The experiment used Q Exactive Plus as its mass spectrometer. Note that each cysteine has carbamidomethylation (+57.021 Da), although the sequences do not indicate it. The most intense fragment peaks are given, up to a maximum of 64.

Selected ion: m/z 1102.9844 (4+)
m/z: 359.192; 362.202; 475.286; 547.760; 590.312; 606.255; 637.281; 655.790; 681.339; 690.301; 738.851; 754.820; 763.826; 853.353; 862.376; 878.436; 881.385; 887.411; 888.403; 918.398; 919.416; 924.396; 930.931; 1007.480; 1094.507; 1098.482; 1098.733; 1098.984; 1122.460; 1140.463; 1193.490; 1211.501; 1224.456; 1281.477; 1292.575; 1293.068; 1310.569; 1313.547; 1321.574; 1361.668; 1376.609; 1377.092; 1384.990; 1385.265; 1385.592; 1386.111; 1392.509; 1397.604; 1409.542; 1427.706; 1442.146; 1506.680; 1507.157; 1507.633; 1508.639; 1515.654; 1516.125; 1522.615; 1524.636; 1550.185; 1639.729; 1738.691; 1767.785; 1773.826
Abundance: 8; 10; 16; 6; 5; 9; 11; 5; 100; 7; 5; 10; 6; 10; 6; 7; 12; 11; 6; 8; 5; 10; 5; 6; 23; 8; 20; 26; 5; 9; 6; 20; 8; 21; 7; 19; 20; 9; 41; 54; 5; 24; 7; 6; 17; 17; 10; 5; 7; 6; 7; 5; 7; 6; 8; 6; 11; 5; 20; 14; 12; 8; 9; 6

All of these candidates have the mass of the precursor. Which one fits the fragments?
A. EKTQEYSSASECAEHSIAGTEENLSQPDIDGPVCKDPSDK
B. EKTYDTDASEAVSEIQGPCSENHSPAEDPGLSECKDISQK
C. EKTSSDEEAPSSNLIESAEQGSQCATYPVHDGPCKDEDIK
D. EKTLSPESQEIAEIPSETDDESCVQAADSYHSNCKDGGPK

B (EKTYDTDASEAVSEIQGPCSENHSPAEDPGLSECKDISQK). For the b and y ions, the match counts are 3 for A, 34 for B, 5 for C and 2 for D.

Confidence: 99%
Marked peaks: b3+ = 359.19, y3+ = 362.20, y4+ = 475.29, y9++ = 547.76, y5+ = 590.31, b11++ = 606.26, b5+ = 637.28, b12++ = 655.79, y12++ = 681.34, b13-H2O++ = 690.30, y13++ = 738.85, b14-H2O++ = 754.82, b14++ = 763.83, b7+ = 853.35, y23+++ = 862.38, y7+ = 878.44, y24+++ = 881.39, y16++ = 887.41, b8+ = 924.40, y17++ = 930.93, y8+ = 1007.48, y9+ = 1094.51, p-H2O++++ = 1098.48, p-NH3++++ = 1098.73, p-NH3++++ isotope = 1098.98, b10-H2O+ = 1122.46, b10+ = 1140.46, b11-H2O+ = 1193.49, b11+ = 1211.50, y23++ = 1293.07, b12+ = 1310.57, y24++ = 1321.57, y12+ = 1361.67, y25-NH3++ = 1377.09, y25++ = 1385.59, y25++ isotope = 1386.11, b13+ = 1397.60, y26++ = 1442.15, b14-H2O+ = 1508.64, b28-NH3++ = 1516.13, b28++ = 1524.64, y28++ = 1550.19, b15+ = 1639.73, b16+ = 1767.79, y16+ = 1773.83